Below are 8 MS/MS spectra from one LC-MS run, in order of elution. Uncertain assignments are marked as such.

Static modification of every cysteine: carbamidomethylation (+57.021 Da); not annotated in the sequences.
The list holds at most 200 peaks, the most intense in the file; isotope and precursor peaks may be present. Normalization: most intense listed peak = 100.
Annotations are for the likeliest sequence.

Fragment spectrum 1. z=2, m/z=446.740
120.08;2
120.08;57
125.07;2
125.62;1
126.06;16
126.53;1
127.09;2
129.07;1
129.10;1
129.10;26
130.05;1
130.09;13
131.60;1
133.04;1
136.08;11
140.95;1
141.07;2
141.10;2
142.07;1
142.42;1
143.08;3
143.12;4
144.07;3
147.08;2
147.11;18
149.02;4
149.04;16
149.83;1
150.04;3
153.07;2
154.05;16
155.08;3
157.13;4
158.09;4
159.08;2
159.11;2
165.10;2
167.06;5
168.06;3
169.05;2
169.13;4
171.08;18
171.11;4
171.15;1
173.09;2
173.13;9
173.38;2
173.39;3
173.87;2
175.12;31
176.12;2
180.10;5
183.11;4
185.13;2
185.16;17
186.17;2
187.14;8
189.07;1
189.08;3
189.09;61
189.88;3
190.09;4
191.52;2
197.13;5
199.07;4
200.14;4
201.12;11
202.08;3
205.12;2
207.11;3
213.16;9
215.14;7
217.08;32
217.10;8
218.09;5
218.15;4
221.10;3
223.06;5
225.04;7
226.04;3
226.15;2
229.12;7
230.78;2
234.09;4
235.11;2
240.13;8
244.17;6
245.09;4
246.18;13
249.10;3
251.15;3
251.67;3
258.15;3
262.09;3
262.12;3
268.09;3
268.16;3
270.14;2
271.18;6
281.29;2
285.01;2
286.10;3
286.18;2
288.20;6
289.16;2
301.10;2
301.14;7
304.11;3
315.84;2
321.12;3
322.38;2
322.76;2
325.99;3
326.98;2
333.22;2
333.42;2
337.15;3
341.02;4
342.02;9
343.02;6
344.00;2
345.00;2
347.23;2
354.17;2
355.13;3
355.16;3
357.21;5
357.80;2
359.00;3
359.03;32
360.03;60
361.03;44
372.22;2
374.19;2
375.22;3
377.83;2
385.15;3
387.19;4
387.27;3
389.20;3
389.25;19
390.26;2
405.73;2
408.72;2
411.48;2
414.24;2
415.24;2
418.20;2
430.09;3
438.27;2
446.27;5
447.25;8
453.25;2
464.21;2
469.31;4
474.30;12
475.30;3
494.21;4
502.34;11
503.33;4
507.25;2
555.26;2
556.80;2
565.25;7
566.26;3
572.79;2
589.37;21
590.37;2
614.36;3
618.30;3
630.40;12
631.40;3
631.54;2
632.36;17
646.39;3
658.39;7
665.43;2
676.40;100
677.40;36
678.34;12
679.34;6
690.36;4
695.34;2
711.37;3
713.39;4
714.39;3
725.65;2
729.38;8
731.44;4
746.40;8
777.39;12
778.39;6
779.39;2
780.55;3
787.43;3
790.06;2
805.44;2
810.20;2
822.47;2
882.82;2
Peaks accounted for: y1-NH3 at 158.09; y1 at 175.12; y1 M+1 at 176.12; a2 at 189.09; a2 M+1 at 190.09; b2-H2O at 199.07; b2 at 217.08; b2 M+1 at 218.09; y4^2 at 251.67; y2-NH3 at 271.18; b3-H2O at 286.10; y5-H2O^2 at 286.18; y2 at 288.20; b3 at 304.11; y3-NH3 at 372.22; internal SSLT at 389.20; y3 at 389.25; y3 M+1 at 390.26; y4 at 502.34; y5 at 589.37; y5 M+1 at 590.37; y6-H2O at 658.39; y6 at 676.40; y6 M+1 at 677.40; y7-H2O at 787.43; y7 at 805.44
Match: SESSLTLR
Estimated confidence: 0.99
Elemental formula: C36H65N11O15; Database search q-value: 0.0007

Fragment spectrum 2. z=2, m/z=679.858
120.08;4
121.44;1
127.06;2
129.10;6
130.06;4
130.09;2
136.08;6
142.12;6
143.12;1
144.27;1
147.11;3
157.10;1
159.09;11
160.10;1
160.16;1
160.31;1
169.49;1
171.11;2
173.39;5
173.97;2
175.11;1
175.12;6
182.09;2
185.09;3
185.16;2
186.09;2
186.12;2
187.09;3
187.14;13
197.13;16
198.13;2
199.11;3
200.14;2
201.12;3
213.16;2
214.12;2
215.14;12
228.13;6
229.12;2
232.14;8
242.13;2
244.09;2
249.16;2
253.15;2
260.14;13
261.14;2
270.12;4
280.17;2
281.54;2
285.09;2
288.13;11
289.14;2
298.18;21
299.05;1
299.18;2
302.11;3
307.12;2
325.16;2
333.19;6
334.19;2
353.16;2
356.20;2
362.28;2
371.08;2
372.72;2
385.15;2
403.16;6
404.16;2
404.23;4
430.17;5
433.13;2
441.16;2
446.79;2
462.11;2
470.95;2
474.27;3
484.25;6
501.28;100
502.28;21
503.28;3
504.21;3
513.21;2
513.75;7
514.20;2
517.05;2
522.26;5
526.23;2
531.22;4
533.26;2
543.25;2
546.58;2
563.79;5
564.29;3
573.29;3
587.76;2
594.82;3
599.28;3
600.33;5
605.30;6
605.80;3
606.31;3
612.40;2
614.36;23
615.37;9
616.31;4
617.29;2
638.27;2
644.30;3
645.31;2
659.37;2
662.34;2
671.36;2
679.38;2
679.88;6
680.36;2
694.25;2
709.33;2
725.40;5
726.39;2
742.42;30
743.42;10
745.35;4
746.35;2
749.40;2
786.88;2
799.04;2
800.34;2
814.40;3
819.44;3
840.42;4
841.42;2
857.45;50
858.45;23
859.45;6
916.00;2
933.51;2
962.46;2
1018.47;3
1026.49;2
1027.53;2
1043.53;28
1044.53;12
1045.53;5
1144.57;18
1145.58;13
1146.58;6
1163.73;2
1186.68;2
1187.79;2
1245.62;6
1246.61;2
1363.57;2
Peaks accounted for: Imm-W at 159.09; Imm-W M+1 at 160.10; y1 at 175.12; a2 at 187.14; b2-H2O at 197.13; b2-H2O M+1 at 198.13; b2 at 215.14; y2 at 232.14; internal N[Deamidated]Q at 244.09; internal TW-CO at 260.14; internal TW-CO M+1 at 261.14; internal TW-H2O at 270.12; internal TW at 288.13; internal TW M+1 at 289.14; b3-H2O at 298.18; b3-H2O M+1 at 299.18; internal WN[Deamidated] at 302.11; y3 at 333.19; y3 M+1 at 334.19; internal TWN[Deamidated]-H2O at 385.15; internal TWN[Deamidated] at 403.16; internal TWN[Deamidated] M+1 at 404.16; y4 at 404.23; internal WN[Deamidated]Q at 430.17; b4-H2O at 484.25; y5 at 501.28; y5 M+1 at 502.28; y5 M+2 at 503.28; internal TTWN[Deamidated] at 504.21; y9-NH3^2 at 513.75; y9^2 at 522.26; internal TWN[Deamidated]Q at 531.22; internal WN[Deamidated]QL at 543.25; y10-H2O^2 at 563.79; y10-H2O^2 M+1 at 564.29; b5-H2O at 599.28; y6 at 614.36; y6 M+1 at 615.37; b5 at 617.29; y7-NH3 at 725.40; y7-NH3 M+1 at 726.39; y7 at 742.42; y7 M+1 at 743.42; b6 at 745.35; b7-H2O at 840.42; b7-H2O M+1 at 841.42; y8 at 857.45; y8 M+1 at 858.45; y8 M+2 at 859.45; y9-NH3 at 1026.49; y9 at 1043.53; y9 M+1 at 1044.53; y9 M+2 at 1045.53; y10 at 1144.57; y10 M+1 at 1145.58; y10 M+2 at 1146.58; y11 at 1245.62; y11 M+1 at 1246.61
Match: ITTWN[Deamidated]QLPATGR
Estimated confidence: 0.99
Elemental formula: C60H95N17O19; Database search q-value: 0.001

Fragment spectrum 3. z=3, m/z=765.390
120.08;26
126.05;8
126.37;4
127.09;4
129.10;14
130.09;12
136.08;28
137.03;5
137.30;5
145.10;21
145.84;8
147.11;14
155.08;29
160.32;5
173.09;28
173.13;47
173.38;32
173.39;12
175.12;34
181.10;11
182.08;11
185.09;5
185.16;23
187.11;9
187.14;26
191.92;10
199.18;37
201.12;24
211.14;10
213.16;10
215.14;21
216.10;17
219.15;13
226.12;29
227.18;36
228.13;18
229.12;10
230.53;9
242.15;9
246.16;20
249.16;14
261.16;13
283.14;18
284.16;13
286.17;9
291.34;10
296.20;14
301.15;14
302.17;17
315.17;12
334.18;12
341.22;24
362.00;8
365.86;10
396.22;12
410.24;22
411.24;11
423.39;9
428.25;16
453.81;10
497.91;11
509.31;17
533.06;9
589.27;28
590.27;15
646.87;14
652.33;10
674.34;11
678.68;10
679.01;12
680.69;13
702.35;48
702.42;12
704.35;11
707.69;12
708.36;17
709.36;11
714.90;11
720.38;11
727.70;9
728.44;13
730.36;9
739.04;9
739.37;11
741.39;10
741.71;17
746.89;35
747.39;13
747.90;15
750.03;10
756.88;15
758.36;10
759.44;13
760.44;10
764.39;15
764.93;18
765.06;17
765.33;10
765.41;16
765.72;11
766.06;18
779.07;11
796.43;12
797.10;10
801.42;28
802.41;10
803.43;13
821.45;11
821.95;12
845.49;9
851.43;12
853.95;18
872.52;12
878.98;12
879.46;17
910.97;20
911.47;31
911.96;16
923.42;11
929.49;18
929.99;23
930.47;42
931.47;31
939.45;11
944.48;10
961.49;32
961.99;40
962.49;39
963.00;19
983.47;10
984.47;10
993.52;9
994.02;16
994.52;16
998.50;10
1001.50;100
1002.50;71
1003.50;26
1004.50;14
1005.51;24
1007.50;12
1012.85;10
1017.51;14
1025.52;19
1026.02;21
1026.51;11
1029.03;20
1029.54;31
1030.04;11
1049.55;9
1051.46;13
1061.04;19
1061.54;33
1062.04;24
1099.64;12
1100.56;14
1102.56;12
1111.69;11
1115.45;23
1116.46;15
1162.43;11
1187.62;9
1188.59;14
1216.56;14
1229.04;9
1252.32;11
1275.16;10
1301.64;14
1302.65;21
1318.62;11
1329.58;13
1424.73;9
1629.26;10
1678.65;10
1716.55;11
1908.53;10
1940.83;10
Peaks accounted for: Imm-F at 120.08; Imm-Y at 136.08; a2 at 145.10; b2-H2O at 155.08; b2 at 173.09; y1 at 175.12; b3-H2O at 226.12; y17^3 at 707.69; y11-CH4SO^2 at 714.90; y6-CH4SO at 728.44; y11^2 at 746.89; y11^2 M+1 at 747.39; y11^2 M+2 at 747.90; y12^2 at 796.43; y14^2 at 910.97; y14^2 M+1 at 911.47; y14^2 M+2 at 911.96; y15-CH4SO^2 at 929.49; y15-CH4SO^2 M+1 at 929.99; y15^2 at 961.49; y15^2 M+1 at 961.99; y15^2 M+2 at 962.49; y15^2 M+3 at 963.00; y16-CH4SO^2 at 993.52; y16-CH4SO^2 M+1 at 994.02; y16-CH4SO^2 M+2 at 994.52; y16^2 at 1025.52; y16^2 M+1 at 1026.02; y16^2 M+2 at 1026.51; y17-CH4SO^2 at 1029.03; y17-CH4SO^2 M+1 at 1029.54; y17-CH4SO^2 M+2 at 1030.04; y17^2 at 1061.04; y17^2 M+1 at 1061.54; y17^2 M+2 at 1062.04; y8 at 1102.56
Match: ATAQTDNVHRPFYPM[Oxidation]LIFR picked at isotope +1
Estimated confidence: 0.85
Elemental formula: C104H157N29O28S; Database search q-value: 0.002

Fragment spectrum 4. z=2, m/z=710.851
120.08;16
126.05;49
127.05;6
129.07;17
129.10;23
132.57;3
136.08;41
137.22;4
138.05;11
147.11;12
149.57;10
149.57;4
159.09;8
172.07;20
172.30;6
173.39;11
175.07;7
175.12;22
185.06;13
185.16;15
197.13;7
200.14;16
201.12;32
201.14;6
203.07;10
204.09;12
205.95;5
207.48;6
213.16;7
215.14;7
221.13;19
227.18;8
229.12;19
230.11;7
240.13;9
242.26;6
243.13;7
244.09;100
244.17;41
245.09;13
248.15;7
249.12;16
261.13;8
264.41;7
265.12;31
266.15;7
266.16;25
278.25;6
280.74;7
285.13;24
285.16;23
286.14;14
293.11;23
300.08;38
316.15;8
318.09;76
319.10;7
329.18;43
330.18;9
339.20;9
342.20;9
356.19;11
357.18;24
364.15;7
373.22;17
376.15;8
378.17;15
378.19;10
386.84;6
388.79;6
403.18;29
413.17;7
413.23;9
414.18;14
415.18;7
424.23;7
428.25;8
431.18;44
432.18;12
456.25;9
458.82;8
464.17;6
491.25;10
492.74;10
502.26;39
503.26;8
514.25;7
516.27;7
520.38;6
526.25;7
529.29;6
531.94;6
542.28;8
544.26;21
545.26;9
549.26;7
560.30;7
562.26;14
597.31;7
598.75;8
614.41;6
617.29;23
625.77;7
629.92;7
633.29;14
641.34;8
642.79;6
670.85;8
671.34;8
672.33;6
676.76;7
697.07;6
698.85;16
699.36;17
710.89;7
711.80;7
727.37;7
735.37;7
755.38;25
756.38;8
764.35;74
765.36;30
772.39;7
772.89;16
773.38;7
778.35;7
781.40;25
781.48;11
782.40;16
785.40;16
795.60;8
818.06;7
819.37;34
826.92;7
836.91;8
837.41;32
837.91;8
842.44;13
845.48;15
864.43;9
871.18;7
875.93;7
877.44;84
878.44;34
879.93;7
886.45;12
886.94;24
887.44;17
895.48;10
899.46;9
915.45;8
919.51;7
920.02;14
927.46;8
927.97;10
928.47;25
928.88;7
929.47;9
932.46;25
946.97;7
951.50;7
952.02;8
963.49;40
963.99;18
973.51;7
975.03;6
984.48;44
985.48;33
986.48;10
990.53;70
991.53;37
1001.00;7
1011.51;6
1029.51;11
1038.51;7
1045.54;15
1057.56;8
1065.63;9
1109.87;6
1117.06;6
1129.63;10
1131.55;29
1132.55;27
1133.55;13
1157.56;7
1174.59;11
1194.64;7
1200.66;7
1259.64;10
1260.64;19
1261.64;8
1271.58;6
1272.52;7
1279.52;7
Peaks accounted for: Imm-F at 120.08; a2 at 175.07; y1 at 175.12; b2-H2O at 185.06; b2 at 203.07; b3-H2O at 300.08; internal SDI at 316.15; b3 at 318.09; b3 M+1 at 319.10; internal DII at 342.20; y3-NH3 at 356.19; y3 at 373.22; a4 at 403.18; b4-H2O at 413.17; b4 at 431.18; b4 M+1 at 432.18; y4 at 502.26; y4 M+1 at 503.26; a5 at 516.27; b5-H2O at 526.25; b5 at 544.26; b5 M+1 at 545.26; y5 at 617.29; y6 at 764.35; y6 M+1 at 765.36; y7 at 877.44; y7 M+1 at 878.44; y8 at 990.53; y8 M+1 at 991.53
Match: N[Deamidated]SDIIIFDEPTR
Estimated confidence: 0.99
Elemental formula: C62H97N15O23; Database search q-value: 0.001

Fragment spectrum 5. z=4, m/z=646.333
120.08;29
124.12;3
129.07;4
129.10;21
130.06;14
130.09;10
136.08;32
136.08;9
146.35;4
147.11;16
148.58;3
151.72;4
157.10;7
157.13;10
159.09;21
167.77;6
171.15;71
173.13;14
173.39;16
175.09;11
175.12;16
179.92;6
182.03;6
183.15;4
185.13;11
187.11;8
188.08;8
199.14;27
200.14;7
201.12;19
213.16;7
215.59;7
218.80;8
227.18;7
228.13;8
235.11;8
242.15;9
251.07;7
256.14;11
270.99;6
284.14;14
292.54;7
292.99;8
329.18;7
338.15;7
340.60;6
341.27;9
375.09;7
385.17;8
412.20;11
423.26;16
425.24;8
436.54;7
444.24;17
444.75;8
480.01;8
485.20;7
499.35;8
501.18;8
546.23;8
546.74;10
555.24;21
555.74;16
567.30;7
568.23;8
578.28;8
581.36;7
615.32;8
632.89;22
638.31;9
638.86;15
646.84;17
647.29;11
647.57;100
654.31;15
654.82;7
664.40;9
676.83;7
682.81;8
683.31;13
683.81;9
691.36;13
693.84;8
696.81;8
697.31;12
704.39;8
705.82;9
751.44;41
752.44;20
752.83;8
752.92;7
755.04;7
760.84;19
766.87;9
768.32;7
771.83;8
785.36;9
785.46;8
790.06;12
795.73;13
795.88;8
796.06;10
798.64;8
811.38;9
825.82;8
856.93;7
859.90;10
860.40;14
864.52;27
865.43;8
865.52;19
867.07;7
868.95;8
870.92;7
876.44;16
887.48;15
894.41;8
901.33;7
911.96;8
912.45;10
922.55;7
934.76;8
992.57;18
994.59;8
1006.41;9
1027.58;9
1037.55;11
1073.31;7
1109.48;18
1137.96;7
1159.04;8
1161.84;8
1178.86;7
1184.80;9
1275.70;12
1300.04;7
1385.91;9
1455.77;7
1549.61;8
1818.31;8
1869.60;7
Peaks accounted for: y1-H2O at 129.10; y1-NH3 at 130.09; Imm-Y at 136.08; y1 at 147.11; Imm-W at 159.09; a2 at 171.15; b2 at 199.14; internal QIS at 329.18; internal PWQ at 412.20; y3 at 423.26; b12^3 at 436.54; b12^2 at 654.31; b12^2 M+1 at 654.82; y5 at 664.40; y6 at 751.44; y6 M+1 at 752.44; b14^2 at 795.88; b15^2 at 859.90; b15^2 M+1 at 860.40; y7 at 864.52; y7 M+1 at 865.52; y8 at 992.57; y10 at 1275.70
Match: VVGGEDARPHSW[Oxidation]PWQISLQYLK
Estimated confidence: 0.25
Alternatives: VVGGEDARP[Oxidation]HSWPWQISLQYLK [0.05]; VVGGEDARPH[Oxidation]SWPWQISLQYLK [0.05]
The fragments leave the site open.

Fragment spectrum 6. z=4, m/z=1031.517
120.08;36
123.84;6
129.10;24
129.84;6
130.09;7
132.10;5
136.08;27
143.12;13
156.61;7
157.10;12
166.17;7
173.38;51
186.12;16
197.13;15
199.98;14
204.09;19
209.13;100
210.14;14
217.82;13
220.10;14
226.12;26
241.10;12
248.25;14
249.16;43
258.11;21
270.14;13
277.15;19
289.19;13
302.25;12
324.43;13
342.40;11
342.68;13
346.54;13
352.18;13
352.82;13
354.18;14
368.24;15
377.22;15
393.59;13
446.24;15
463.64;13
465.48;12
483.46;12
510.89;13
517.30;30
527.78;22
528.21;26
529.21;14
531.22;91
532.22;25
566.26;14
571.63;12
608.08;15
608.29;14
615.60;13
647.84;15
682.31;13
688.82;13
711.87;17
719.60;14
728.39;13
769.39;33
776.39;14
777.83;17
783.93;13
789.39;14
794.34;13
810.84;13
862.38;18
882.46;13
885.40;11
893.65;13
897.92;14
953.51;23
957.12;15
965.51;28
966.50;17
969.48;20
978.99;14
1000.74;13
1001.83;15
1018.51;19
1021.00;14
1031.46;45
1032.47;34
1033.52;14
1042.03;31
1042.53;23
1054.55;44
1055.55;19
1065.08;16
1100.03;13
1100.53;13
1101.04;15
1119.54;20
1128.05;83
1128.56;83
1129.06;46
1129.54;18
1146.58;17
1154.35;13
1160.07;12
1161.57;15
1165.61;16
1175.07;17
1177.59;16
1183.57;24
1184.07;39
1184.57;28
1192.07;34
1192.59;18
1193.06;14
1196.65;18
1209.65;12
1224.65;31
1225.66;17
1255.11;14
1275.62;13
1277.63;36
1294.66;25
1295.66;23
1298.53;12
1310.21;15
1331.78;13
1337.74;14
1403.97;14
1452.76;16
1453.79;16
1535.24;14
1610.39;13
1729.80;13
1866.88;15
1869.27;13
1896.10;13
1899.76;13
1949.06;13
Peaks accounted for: Imm-F at 120.08; y1-H2O at 129.10; y1-NH3 at 130.09; Imm-Y at 136.08; a2 at 249.16; b2 at 277.15; y3 at 289.19; y7^2 at 377.22; internal YGKP at 446.24; y5 at 517.30; y10^2 at 527.78; b5-H2O at 566.26; y16^3 at 571.63; b12^2 at 647.84; b13^2 at 711.87; b7 at 769.39; b14-H2O^2 at 776.39; y8 at 882.46; y9 at 953.51; b9 at 965.51; y18-NH3^2 at 969.48; y20-NH3^2 at 1033.52; y20^2 at 1042.03; y20^2 M+1 at 1042.53; y10 at 1054.55; y22-NH3^2 at 1119.54; y22^2 at 1128.05; y22^2 M+1 at 1128.56; y22^2 M+2 at 1129.06; b11 at 1165.61; y23-NH3^2 at 1183.57; y23-NH3^2 M+1 at 1184.07; y23-NH3^2 M+2 at 1184.57; y23^2 at 1192.07; y12 at 1224.65; y12 M+1 at 1225.66; b12-NH3 at 1277.63; b12 at 1294.66; b12 M+1 at 1295.66; y13 at 1337.74; y14 at 1452.76
Match: YLGSYGKPVSIEQFGLQGDGAQNM[Oxidation]IDLGITAEHVVEAAK picked at isotope +1
Estimated confidence: 0.85
Elemental formula: C182H285N47O60S; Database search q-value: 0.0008

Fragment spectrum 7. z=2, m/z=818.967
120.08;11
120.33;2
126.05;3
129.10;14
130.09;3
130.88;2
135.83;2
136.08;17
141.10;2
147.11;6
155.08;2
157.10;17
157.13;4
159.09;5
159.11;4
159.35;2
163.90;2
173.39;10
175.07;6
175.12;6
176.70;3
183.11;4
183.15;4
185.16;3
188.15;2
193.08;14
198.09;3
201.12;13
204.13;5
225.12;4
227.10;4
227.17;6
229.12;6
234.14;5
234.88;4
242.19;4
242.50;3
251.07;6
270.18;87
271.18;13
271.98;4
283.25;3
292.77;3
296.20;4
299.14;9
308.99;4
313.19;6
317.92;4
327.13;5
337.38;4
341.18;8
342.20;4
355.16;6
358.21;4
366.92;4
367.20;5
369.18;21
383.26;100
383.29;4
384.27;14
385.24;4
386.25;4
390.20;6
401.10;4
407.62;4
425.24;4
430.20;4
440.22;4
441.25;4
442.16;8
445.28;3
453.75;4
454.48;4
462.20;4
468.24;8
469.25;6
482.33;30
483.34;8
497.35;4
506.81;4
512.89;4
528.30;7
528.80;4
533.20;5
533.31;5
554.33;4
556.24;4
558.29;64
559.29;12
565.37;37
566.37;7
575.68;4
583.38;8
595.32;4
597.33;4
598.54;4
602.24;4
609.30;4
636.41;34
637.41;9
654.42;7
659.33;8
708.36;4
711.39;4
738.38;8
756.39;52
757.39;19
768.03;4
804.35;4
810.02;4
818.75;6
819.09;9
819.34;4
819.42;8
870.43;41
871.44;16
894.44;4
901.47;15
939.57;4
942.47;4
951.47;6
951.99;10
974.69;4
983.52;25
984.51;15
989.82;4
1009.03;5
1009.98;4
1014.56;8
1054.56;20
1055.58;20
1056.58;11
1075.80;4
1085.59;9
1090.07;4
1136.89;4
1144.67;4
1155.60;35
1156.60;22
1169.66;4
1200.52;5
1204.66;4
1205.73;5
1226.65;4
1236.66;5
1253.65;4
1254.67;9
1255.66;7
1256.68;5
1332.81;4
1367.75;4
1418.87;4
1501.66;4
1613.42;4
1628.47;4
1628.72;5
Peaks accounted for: a1 at 129.10; y1-NH3 at 130.09; y1 at 147.11; b1 at 157.10; internal VT-H2O at 183.11; internal VT at 201.12; y2 at 204.13; internal IL at 227.17; a2 at 242.19; b2 at 270.18; b2 M+1 at 271.18; internal PAGE at 355.16; internal PTPA at 367.20; b3 at 383.26; b3 M+1 at 384.27; internal LVTA at 385.24; y4 at 390.20; b4 at 482.33; b4 M+1 at 483.34; y6 at 558.29; y6 M+1 at 559.29; b5-H2O at 565.37; b5-H2O M+1 at 566.37; b5 at 583.38; b6-H2O at 636.41; b6-H2O M+1 at 637.41; b6 at 654.42; y7 at 659.33; y8-H2O at 738.38; y8 at 756.39; y8 M+1 at 757.39; y9 at 870.43; y9 M+1 at 871.44; y10 at 983.52; y10 M+1 at 984.51; y11 at 1054.56; y12 at 1155.60; y12 M+1 at 1156.60; y13-H2O at 1236.66; y13 at 1254.67; y13 M+1 at 1255.66; y13 M+2 at 1256.68; y14 at 1367.75
Match: [Carbamyl]-LILVTAINPTPAGEGK
Estimated confidence: 0.90
Elemental formula: C73H125N19O23; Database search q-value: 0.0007

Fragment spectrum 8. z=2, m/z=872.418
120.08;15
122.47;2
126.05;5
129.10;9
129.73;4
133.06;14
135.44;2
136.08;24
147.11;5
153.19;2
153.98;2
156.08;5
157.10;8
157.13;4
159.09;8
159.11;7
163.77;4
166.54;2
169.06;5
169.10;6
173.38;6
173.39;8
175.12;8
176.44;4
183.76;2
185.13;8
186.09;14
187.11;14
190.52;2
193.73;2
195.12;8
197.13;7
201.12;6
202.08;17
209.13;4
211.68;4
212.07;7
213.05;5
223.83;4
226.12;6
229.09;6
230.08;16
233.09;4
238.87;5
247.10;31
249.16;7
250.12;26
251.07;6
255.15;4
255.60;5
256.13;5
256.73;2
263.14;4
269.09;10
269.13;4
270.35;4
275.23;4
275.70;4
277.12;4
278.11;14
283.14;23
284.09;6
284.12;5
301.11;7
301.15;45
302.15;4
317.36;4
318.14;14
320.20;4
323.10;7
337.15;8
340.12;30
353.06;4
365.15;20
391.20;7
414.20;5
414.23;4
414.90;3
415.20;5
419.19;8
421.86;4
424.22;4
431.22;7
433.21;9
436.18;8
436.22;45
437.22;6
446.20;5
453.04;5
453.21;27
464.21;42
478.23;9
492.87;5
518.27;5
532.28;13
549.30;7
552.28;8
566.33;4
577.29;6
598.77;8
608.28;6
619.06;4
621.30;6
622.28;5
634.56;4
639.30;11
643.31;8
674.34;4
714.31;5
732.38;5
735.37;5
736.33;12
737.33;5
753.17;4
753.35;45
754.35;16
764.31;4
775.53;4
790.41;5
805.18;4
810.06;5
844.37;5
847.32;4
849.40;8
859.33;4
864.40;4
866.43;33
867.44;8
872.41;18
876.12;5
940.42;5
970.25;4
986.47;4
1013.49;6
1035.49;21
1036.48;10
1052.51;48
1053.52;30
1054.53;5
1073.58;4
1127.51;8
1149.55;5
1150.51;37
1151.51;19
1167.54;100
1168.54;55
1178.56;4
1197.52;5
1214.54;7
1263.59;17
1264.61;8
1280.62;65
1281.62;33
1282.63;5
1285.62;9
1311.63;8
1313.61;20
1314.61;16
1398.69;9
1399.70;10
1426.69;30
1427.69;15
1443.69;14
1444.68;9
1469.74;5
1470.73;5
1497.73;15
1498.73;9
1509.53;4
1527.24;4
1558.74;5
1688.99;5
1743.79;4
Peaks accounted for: no ion series assigned
Match: unassigned

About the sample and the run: Label-free metaproteomics of stool microbes from healthy volunteers and ulcerative colitis patients, run in parallel with 16S rRNA sequencing, to find proteins differing between the groups. A subset of samples was also enriched with a biotinylated fluorophosphonate probe to profile active serine hydrolases. Enzymatic digestion was performed using trypsin. Acquisition details: instrument Orbitrap Fusion, fragmentation HCD.